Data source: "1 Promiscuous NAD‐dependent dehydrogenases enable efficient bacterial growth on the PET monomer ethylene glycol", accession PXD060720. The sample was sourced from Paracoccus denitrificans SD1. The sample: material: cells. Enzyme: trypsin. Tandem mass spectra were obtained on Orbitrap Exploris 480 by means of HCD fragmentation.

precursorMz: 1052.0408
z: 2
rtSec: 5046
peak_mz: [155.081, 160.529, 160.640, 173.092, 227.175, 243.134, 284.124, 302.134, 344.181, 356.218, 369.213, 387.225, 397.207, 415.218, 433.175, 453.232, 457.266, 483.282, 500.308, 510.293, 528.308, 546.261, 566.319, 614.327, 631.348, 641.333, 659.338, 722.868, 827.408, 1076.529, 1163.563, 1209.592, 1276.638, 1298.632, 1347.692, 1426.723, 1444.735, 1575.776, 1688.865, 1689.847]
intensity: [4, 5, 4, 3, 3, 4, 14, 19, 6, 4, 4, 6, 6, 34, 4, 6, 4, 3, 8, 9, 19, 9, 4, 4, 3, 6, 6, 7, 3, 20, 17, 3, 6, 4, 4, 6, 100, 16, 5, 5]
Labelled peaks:
b2-H2O	155.08
b2	173.09
int IL	227.18
int EI	243.13
b3-H2O	284.12
b3	302.13
int TEI	344.18
int EIL	356.22
int PALS	369.21
a4	387.23
b4-H2O	397.21
b4	415.22
int TEIL	457.27
a5	500.31
b5-H2O	510.29
b5	528.31
a6	631.35
b6-H2O	641.33
b6	659.34
y14++	722.87
y10	1076.53
y11	1163.56
y12	1276.64
y13	1347.69
y14-H2O	1426.72
y14	1444.74
y15	1575.78
y16	1688.87
Match: ATEILMPALSPTMEEGTLAK
Estimated probability: 90%
Mods: none
Precursor error: +1.5 ppm
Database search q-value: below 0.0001
Source protein: Pyruvate dehydrogenase E1 component subunit beta (Pden_3891, A1B8W3)